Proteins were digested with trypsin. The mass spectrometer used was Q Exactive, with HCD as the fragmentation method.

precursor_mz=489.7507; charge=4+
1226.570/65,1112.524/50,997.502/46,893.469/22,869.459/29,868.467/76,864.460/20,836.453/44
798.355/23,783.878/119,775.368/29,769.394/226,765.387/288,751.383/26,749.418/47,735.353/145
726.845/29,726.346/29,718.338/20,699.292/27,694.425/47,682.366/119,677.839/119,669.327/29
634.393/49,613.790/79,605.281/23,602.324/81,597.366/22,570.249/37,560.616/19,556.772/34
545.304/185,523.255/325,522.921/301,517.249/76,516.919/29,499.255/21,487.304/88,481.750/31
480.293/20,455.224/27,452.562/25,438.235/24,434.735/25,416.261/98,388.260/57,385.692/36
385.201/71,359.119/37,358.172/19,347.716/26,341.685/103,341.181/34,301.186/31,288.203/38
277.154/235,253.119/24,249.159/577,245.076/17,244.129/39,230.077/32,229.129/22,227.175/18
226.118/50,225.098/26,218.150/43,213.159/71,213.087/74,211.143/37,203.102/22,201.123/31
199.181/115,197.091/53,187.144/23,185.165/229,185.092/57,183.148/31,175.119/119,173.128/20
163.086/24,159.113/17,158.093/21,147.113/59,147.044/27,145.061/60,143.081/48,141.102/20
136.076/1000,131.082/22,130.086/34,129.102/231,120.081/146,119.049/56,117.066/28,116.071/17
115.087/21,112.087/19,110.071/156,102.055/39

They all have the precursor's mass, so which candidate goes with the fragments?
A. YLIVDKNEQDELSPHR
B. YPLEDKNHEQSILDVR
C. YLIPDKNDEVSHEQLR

The peptide is YLIPDKNDEVSHEQLR (C).

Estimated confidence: 99%
Fragment ions: 136.076 (immonium Y); 249.159 (a2); 523.255 (y13^3+ M+1); 522.921 (y13^3+); 277.154 (b2); 769.394 (y6); 545.304 (y4); 110.071 (immonium H); 735.353 (y12^2+); 175.119 (y1); 682.366 (y5); 677.839 (y11^2+); 783.878 (y13^2+); 199.181 (internal LI-CO); 341.685 (y5^2+); 416.261 (y3); 613.790 (y10^2+); 868.467 (y7); 213.087 (internal PD); 385.201 (y6^2+); 1226.570 (y10); 185.092 (internal PD-CO); 1112.524 (y9); 997.502 (y8); 244.129 (internal DK); 102.055 (immonium E); 288.203 (y2); 359.119 (internal NDE); 211.143 (internal IP); 570.249 (internal PDKND); 341.181 (internal PDK); 556.772 (y9^2+); 230.077 (internal ND); 183.148 (internal IP-CO); 726.845 (y12-NH3^2+); 669.327 (y11-NH3^2+); 775.368 (y13-NH3^2+); 726.346 (y12-H2O^2+); 455.224 (internal PDKN); 699.292 (internal PDKNDE); 225.098 (internal SH); 751.383 (y6-H2O); 434.735 (y7^2+); 605.281 (y10-NH3^2+); 158.093 (y1-NH3); 499.255 (y8^2+); 358.172 (internal DKN); 112.087 (immonium R-NH3); 560.616 (y14^3+); 227.175 (internal LI); 245.076 (internal DE)